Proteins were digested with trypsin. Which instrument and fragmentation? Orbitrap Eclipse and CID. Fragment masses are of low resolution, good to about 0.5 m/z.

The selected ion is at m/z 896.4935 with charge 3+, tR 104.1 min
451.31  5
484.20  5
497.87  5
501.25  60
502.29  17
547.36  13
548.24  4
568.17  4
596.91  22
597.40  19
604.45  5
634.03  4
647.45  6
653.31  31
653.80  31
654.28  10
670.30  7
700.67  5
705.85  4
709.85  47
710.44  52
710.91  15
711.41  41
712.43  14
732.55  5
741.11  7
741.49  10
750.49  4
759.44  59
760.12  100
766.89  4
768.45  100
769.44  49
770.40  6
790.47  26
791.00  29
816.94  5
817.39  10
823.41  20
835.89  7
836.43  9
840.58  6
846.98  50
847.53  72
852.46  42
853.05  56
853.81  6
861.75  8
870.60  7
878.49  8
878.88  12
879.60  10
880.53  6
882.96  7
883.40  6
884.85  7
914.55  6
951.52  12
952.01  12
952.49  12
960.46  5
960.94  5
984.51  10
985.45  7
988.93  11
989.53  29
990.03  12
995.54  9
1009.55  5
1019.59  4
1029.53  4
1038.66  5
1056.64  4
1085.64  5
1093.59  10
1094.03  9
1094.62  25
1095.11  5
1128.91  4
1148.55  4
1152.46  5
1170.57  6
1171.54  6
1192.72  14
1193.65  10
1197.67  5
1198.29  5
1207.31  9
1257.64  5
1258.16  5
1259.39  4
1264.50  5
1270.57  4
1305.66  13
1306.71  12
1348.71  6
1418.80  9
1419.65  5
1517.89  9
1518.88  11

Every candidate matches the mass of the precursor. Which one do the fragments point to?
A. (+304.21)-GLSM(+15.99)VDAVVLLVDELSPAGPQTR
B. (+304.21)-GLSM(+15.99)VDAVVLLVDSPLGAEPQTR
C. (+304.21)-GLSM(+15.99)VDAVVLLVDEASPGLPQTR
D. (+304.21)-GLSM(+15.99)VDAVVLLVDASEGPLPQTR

D
Matching the b and y ions to the spectrum gives 11 for A, 11 for B, 12 for C and 14 for D.

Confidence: 0.99
Interpreted peaks:
m/z 768.45: y7
m/z 847.53: y16^2+
m/z 501.25: y4
m/z 759.44: b12^2+
m/z 769.44: y7 isotope
m/z 709.85: b11^2+
m/z 852.46: b14^2+
m/z 711.41: y6
m/z 790.47: b5-H2O
m/z 596.91: b9^2+
m/z 502.29: y4 isotope
m/z 712.43: y6 isotope
m/z 1192.72: b9
m/z 1305.66: b10
m/z 547.36: b8^2+
m/z 1306.71: b10 isotope
m/z 990.03: y19^2+
m/z 951.52: b16-H2O^2+
m/z 988.93: b17^2+
m/z 1093.59: b8
m/z 1193.65: b9 isotope
m/z 817.39: b13^2+
m/z 984.51: y9
m/z 1418.80: b11
m/z 1517.89: b12
m/z 1094.03: b19^2+
m/z 985.45: y9 isotope
m/z 882.96: y17^2+
m/z 1170.57: y11
m/z 1419.65: b11 isotope
m/z 1197.67: b21-H2O^2+